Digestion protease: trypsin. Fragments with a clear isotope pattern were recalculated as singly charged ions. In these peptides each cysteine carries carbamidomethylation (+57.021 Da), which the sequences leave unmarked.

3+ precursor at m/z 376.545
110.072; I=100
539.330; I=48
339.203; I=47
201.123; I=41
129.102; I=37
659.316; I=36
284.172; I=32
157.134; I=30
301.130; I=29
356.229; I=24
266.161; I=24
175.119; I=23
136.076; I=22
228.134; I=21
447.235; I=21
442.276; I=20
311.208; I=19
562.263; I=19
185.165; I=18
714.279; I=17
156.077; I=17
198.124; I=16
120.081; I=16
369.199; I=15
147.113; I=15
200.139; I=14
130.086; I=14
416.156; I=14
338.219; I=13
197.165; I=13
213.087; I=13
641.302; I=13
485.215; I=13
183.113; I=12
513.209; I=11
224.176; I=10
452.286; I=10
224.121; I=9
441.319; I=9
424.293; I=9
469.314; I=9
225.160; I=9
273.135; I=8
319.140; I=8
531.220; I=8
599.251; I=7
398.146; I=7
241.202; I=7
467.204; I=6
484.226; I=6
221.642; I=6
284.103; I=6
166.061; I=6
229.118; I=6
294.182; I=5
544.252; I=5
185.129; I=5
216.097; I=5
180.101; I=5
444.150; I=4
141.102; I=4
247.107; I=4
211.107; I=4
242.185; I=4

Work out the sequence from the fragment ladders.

Precursor m/z 376.545 at 3+ works out to 1126.613 Da neutral mass.

y ladder from the C-terminus, baseline water + proton = 19.018:
y1 147.113: +128.095 = K
y2 284.172: +137.059 = H
y3 447.235: +163.063 = Y
y4 562.263: +115.028 = D
y5 659.316: +97.053 = P
MH+ minus the last y ion: 468.30 = an unassigned stretch

The b series is read from the N-terminus and starts from a proton (1.007):
b2 242.185: +241.178 = a gap, perhaps K + L/I
b3 356.229: +114.044 = N
b4 469.314: +113.085 = L/I

Combined: [241.178]NLPDYHK. These steps give only the mass of each gap. Read L as L or I.

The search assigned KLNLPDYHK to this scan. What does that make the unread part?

241.178 Da is KL, whose residues add up to 241.179.
The whole peptide comes to 1126.613 Da, against 1126.613 measured.

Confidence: 0.99
Fragment annotation:
147.113 y1
284.172 y2
447.235 y3
224.121 y3 2+
562.263 y4
659.316 y5
242.185 b2
356.229 b3
469.314 b4
129.102 y1-H2O
130.086 y1-NH3
266.161 y2-H2O
544.252 y4-H2O
641.302 y5-H2O
224.176 b2-H2O
225.160 b2-NH3
338.219 b3-H2O
339.203 b3-NH3
452.286 b4-NH3
441.319 a4
200.139 int LN-CO
213.087 int PD
228.134 int LN
273.135 int YH-CO
301.130 int YH
416.156 int DYH
513.209 int PDYH
110.072 H immonium
136.076 Y immonium